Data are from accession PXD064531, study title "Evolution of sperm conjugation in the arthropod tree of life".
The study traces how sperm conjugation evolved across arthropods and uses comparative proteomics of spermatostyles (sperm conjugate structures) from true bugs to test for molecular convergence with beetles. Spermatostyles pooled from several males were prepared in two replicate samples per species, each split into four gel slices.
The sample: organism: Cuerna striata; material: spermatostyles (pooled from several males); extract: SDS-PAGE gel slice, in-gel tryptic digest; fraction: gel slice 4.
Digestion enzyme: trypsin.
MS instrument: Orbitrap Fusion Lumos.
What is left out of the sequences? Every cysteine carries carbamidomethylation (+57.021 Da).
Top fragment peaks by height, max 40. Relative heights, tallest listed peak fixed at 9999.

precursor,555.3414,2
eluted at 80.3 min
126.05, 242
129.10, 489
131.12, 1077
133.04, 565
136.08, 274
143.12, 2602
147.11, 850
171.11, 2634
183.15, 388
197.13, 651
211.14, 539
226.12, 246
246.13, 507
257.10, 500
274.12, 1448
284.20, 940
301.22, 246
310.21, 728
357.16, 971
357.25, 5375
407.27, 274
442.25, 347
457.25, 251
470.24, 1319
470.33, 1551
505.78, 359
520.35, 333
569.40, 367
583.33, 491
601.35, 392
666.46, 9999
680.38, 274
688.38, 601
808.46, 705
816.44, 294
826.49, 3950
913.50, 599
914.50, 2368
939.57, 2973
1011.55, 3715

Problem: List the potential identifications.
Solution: AVLCPVLPIK
Certainty: 99%

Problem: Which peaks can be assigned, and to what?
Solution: 666.46 is y6+ | 357.25 is y3+ | 826.49 is y7+ | 939.57 is y8+ | 171.11 is b2+ | 143.12 is a2+ | 470.33 is y4+ | 274.12 is internal-LC | 470.24 is internal-VLCP | 357.16 is internal-CPV | 284.20 is b3+ | 147.11 is y1+ | 310.21 is internal-PVL | 197.13 is internal-PV | 133.04 is imm. C(cam) | 211.14 is internal-LP | 246.13 is internal-LC-CO | 129.10 is y1-H2O+ | 183.15 is internal-LP-CO | 569.40 is y5+ | 520.35 is internal-PVLPI | 407.27 is internal-PVLP

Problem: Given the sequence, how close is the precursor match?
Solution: The calculated m/z comes out at 555.3412, for an error of +0.4 ppm.

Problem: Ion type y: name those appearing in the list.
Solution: y1, y3, y4, y5, y6, y7 and y8.

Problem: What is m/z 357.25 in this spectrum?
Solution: m/z 357.25 represents y3+, namely the last 3 residues (PIK), charge 1+.